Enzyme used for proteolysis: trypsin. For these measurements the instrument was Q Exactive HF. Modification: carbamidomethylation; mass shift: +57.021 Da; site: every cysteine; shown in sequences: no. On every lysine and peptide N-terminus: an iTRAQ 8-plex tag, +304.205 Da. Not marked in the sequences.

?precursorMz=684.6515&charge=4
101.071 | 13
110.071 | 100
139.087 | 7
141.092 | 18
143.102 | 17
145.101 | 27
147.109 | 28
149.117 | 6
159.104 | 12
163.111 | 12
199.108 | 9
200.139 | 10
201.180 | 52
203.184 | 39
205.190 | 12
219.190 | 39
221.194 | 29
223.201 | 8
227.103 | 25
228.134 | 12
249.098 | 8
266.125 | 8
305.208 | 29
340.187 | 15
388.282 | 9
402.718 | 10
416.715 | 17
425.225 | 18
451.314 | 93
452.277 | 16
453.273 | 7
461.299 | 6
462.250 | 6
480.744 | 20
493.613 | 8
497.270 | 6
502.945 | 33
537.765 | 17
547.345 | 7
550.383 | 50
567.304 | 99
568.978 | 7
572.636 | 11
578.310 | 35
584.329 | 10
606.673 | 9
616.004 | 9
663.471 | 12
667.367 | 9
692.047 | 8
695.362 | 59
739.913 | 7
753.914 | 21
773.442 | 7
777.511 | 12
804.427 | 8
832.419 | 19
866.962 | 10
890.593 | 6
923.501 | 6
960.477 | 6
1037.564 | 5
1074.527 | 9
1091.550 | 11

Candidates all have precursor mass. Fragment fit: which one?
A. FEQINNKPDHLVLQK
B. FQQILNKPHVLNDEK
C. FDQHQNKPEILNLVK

Candidate C.

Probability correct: 0.99
Assignments: imm. Q at 101.071, imm. H at 110.071, int PE-CO at 199.108, int LN-CO at 200.139, int PE at 227.103, int LN at 228.134, int QH at 266.125, int PEI at 340.187, b4++ at 416.715, y1+ at 451.314, b1+ at 452.277, b5++ at 480.744, b7+++ at 502.945, b6++ at 537.765, int NK at 547.345, y2+ at 550.383, b2+ at 567.304, b9+++ at 578.310, b10+++ at 616.004, y3+ at 663.471, a3+ at 667.367, b3+ at 695.362, b7++ at 753.914, int NKPE at 773.442, y4+ at 777.511, a4+ at 804.427, b4+ at 832.419, b9++ at 866.962, y5+ at 890.593, b10++ at 923.501, b5+ at 960.477, b6+ at 1074.527